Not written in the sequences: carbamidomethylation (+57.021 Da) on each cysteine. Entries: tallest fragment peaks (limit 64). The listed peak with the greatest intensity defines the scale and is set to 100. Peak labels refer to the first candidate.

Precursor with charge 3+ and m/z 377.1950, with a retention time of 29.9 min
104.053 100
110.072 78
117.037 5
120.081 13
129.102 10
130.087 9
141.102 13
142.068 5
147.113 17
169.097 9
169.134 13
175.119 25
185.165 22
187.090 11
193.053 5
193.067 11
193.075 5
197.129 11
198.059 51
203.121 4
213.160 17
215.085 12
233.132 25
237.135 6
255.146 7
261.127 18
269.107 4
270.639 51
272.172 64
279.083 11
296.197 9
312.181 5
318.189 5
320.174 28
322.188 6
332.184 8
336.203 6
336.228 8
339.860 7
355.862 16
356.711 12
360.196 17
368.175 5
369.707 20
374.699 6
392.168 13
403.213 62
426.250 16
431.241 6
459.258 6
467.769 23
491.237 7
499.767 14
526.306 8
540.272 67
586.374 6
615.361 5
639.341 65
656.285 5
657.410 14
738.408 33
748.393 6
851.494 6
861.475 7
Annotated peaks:
175.119	y1 +R
272.172	y2 +P
403.213	y3 +M
540.272	y4 +H
270.639	y4^2
639.341	y5 +V
320.174	y5^2
738.408	y6 +V
369.707	y6^2
851.494	y7 +L
426.250	y7^2
499.767	y8^2 +M(+15.99)
279.083	b2 +MM(+15.99)
392.168	b3 +L
491.237	b4 +V
255.146	y2-NH3
467.769	y8-CH4SO^2
215.085	b2-CH4SO
526.306	b5-CH4SO
355.862	precursor-CH4SO^3
185.165	int(LV-CO)
213.160	int(LV)
233.132	int(M(+15.99)L-CO)
237.135	int(VH)
261.127	int(M(+15.99)L)
269.107	int(HM)
336.203	int(VVH)
360.196	int(M(+15.99)LV)
368.175	int(VHM)
104.053	imm. M
110.072	imm. H
Putative IDs:
#1 MM(+15.99)LVVHMPR, probability 85%
#2 M(+15.99)MLVVHMPR, probability 15%
Chemical formula: C48H84N14O11S3
Theoretical neutral mass: 1128.5606 Da
Error: +2.3 ppm
Matched intensity: 73%
Bonds covered: 8 of 8
From protein: Antithrombin-III (SERPINC1, P01008)
Taxon: Homo sapiens
Neutral mass: 1128.563 Da

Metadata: Sample source (organism): Homo sapiens. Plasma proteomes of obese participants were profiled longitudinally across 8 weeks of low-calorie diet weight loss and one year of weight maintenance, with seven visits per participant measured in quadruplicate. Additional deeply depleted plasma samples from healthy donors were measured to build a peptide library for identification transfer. Conditions of this sample: material: blood plasma. MS2 fragmentation method: HCD.